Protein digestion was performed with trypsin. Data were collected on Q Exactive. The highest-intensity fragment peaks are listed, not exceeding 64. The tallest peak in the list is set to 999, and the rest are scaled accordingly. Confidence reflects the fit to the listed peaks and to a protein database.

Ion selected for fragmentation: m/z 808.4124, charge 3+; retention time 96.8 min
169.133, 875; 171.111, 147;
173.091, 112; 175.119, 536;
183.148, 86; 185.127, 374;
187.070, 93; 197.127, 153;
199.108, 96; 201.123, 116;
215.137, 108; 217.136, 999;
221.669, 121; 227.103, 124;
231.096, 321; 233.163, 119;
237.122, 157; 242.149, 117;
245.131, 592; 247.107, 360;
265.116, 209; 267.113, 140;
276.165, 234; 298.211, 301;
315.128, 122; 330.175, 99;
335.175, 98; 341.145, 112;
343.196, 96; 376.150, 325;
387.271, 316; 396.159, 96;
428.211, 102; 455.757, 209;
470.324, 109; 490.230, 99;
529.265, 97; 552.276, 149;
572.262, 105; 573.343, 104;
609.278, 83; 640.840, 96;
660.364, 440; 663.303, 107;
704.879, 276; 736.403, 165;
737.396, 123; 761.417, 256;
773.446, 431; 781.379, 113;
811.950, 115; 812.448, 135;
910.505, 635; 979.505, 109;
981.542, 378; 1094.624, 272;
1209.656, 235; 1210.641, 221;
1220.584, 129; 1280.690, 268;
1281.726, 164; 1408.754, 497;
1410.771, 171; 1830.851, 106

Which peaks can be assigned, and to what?
y1+ +R at 175.12 | y3+ +VI at 387.27 | y6+ +SAD at 660.36 | y7+ +I at 773.45 | y8+ +H at 910.51 | y8++ at 455.76 | y9+ +A at 981.54 | y10+ +L at 1094.62 | y11+ +D at 1209.66 | y12+ +A at 1280.69 | y12++ at 640.84 | y14+ +GA at 1408.75 | y14++ at 704.88 | y15++ +L at 761.42 | y16++ +T at 811.95 | b2+ +IM at 245.13 | a2+ at 217.14 | internal-LG at 171.11 | internal-LA at 185.13 | internal-AD at 187.07 | internal-TL-H2O at 197.13 | internal-IS at 201.12 | internal-TL at 215.14 | internal-TE at 231.10 | internal-YT-CO at 237.12 | internal-LGA at 242.15 | internal-YT-H2O at 247.11 | internal-YT at 265.12 | internal-GAAD at 315.13 | internal-TLGA at 343.20 | internal-MYT at 396.16 | y16++ isotope at 812.45

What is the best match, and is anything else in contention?
IMYTEYTLGAADLAHISADVIR (prob. 0.99)

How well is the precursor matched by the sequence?
Calculation gives m/z 808.4140, hence an error of -2.0 ppm.